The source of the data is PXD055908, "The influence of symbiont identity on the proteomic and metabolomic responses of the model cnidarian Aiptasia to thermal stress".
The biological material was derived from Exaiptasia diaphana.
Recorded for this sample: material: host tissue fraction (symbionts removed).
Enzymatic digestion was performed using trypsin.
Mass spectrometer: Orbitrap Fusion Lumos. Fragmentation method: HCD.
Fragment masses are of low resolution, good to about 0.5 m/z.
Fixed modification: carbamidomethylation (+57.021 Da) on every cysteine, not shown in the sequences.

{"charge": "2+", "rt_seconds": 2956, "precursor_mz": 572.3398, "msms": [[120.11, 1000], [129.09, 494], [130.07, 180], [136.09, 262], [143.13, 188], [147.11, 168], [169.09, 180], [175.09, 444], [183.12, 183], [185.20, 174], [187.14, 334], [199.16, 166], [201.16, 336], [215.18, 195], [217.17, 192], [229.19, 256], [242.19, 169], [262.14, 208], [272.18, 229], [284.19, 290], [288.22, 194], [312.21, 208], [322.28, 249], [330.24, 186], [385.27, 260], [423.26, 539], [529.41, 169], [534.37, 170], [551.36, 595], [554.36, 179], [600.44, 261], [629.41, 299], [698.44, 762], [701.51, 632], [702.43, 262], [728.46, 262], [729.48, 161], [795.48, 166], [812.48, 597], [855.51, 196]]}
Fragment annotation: 175.09 = y1; 529.41 = y4; 600.44 = y5; 701.51 = y6; 229.19 = b2; 330.24 = b3; 728.46 = b7; 312.21 = b3-18; 201.16 = a2; 702.43 = y6 isotope; 729.48 = b7 isotope
Sequences that fit: {"LDTITAIIQR": "near certain, 99%"}
Formula: C50H90N14O16 | Monoisotopic mass: 1142.6659 Da | Observed mass: 1142.665 Da | Order not fixed by the main ion series: L1-D2, I8-Q9